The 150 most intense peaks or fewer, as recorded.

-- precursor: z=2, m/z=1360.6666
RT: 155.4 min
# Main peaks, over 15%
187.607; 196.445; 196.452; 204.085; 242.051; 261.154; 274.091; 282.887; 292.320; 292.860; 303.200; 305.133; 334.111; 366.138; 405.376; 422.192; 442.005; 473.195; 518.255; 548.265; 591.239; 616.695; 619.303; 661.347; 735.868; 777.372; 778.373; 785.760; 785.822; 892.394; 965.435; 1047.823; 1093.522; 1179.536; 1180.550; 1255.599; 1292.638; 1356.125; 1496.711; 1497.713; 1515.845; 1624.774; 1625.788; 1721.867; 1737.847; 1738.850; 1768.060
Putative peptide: NATDAYFSLLQGFISSLDGTTQENK (fairly confident)
Modified residues: none | Formula: C119H182N30O43 | Error: +7.7 ppm | Backbone bonds with an ion: 11 of 24 | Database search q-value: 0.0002 | Measured neutral mass: 2719.319 Da
Fragment annotation: y7 (777.372) | y14 (1496.711) | y14 isotope (1497.713) | y16 (1737.847) | y11 (1179.536) | y16 isotope (1738.850) | y8 (892.394) | y12 (1292.638) | y15 (1624.774) | b9-H2O (965.435) | y15 isotope (1625.788) | y7 isotope (778.373) | y5 (619.303) | b5 (473.195) | y2 (261.154) | y4 (518.255)

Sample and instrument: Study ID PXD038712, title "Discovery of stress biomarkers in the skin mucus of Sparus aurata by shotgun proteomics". Sample: Sparus aurata. Conditions of this sample: material: skin mucus; treatment: hypoxia. Digested with trypsin. The spectra were recorded on Q Exactive.